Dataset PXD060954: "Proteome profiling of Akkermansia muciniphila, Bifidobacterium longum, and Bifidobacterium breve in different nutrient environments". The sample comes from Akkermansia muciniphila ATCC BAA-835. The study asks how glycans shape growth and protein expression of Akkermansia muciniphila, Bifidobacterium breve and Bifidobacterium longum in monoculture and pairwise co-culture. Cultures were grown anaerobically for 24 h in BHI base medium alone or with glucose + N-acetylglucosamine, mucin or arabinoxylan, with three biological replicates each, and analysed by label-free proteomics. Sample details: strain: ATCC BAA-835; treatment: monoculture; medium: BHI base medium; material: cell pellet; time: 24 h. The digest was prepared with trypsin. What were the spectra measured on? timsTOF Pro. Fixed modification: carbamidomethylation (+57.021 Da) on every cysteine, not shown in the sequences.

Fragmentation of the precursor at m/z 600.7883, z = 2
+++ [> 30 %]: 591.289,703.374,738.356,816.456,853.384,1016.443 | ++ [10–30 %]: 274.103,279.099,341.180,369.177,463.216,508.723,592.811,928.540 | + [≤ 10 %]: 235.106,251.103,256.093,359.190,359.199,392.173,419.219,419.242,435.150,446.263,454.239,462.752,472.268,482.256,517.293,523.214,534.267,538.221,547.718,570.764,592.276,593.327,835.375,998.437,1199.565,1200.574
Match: AIYDFGDMIR - 0.99
Mods: none
Molecular formula: C54H81N13O16S
Calculated monoisotopic mass: 1199.5645 Da
Backbone bonds with an ion: 6 of 9
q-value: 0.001
Taxon: Akkermansia muciniphila
Precursor neutral mass: 1199.562 Da
Peptide ends: one end was not made by the enzyme
Residues whose order the peaks leave open: A1-I2, M8-R10
Interpreted peaks: 419.242 y3 | 435.150 internal DFGD | 463.216 b4 | 508.723 y8++ | 534.267 y4 | 591.289 y5 | 592.276 precursor-NH3++ | 738.356 y6 | 835.375 y7-H2O | 853.384 y7 | 998.437 y8-H2O | 1016.443 y8